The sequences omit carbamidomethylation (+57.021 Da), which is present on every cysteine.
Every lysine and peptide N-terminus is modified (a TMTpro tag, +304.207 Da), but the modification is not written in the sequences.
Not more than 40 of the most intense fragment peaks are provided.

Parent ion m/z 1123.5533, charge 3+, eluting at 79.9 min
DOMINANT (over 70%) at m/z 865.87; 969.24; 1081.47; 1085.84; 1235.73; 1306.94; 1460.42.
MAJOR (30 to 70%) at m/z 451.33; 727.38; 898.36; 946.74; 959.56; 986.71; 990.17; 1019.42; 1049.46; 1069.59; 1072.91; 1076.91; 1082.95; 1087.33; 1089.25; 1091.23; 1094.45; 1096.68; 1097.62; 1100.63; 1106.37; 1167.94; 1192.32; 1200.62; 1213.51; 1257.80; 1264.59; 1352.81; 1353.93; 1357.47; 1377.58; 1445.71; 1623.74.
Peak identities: y1 +K = 451.33, y3 +YI = 727.38, y5 +GN = 898.36, y8 +EDA = 1213.51, y18^2 = 1192.32, b6 = 986.71, b11 = 1623.74, b14^2 +GPN = 946.74, b18^2 = 1200.62, b20^2 +AG = 1264.59
Best hit: AHLSICFPDYDGPNTYEDAGNYIK, probability 90%
Modified residues: only the fixed ones | Elemental formula: C139[13C]14H224N32[15N]4O47S | Calculated mass: 3367.6316 Da | Explained intensity: 22% | Backbone bonds with an ion: 9 of 23 | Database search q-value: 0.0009 | Source protein: Guanine nucleotide-binding protein G(t) subunit alpha-1 (GNAT1, P11488) | Position in protein: 277-300 | Measured neutral mass: 3367.638 Da

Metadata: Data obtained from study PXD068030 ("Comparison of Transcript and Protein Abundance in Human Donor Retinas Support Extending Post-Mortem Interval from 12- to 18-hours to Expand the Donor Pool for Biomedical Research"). Taxonomy: Homo sapiens. Recorded for this sample: material: retina (macular punch inferior to fovea); mixed in multiplex: post-mortem interval 12 h and 18 h, 7 donors; fraction: high pH fraction 28% acetonitrile. Proteolysis was carried out with trypsin. Fragmentation: CID; instrument: Orbitrap Eclipse. The fragment scans are low resolution (about ±0.5 m/z).